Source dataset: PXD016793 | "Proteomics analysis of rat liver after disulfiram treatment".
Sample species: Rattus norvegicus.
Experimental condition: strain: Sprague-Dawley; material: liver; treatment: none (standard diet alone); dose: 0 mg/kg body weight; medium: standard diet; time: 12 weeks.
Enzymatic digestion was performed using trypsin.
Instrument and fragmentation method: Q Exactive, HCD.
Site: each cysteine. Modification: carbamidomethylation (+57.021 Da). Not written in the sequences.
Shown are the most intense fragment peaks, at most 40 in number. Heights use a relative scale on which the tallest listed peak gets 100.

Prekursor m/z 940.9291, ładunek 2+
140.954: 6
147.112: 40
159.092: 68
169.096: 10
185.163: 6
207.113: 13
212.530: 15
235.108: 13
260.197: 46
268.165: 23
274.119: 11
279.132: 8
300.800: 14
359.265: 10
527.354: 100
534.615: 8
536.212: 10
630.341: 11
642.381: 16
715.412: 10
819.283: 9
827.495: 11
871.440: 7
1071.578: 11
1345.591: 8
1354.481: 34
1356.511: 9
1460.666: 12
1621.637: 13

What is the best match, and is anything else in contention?
FSWDNCDEGKDPAVIK [very high]

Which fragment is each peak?
m/z 147.112: y1
m/z 159.092: imm(W)
m/z 169.096: int PA
m/z 207.113: a2
m/z 235.108: b2
m/z 260.197: y2
m/z 268.165: int PAV
m/z 274.119: int SW
m/z 359.265: y3
m/z 527.354: y5
m/z 536.212: b4
m/z 642.381: y6
m/z 827.495: y8
m/z 1460.666: y13

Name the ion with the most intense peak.
The signal at m/z 527.354 corresponds to y5, namely the last 5 residues (PAVIK), charge 1+.

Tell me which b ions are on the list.
b2 and b4.

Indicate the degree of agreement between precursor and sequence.
Expected m/z 940.9278; deviation +1.4 ppm.